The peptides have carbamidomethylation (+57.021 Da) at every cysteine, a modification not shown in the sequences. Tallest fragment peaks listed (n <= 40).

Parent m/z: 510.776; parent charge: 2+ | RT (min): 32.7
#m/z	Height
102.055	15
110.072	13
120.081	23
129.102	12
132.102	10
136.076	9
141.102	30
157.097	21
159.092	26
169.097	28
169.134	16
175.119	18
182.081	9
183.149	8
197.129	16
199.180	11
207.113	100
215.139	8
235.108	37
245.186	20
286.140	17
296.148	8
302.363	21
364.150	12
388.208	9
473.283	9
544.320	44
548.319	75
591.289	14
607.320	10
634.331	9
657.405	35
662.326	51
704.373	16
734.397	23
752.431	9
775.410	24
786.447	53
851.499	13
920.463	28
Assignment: SFEIANLAR
ID confidence: 99%
Calculated mass: 1019.5400 Da | Bond coverage: 5 of 8 | Cleavage: one end was not made by the enzyme | Residues whose order the peaks leave open: S1-F2, N6-A8
Annotation: Imm-E 102.06 | Imm-F 120.08 | y1 175.12 | a2 207.11 | b2 235.11 | b3 364.15 | y4 473.28 | y5 544.32 | y6 657.41 | y7 786.45

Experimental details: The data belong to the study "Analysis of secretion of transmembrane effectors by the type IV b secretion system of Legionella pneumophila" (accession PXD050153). The specimen is from Legionella pneumophila. Sucrose gradient membrane fractionation into 12 fractions, optional 8 M urea extraction, SDS-PAGE, in-gel trypsin/chymotrypsin digestion; Easy-nLC 1200 reversed phase 57 or 87 min gradient, Q Exactive HF data-dependent HCD. Proteolysis was carried out with trypsin. The data were collected using HCD fragmentation.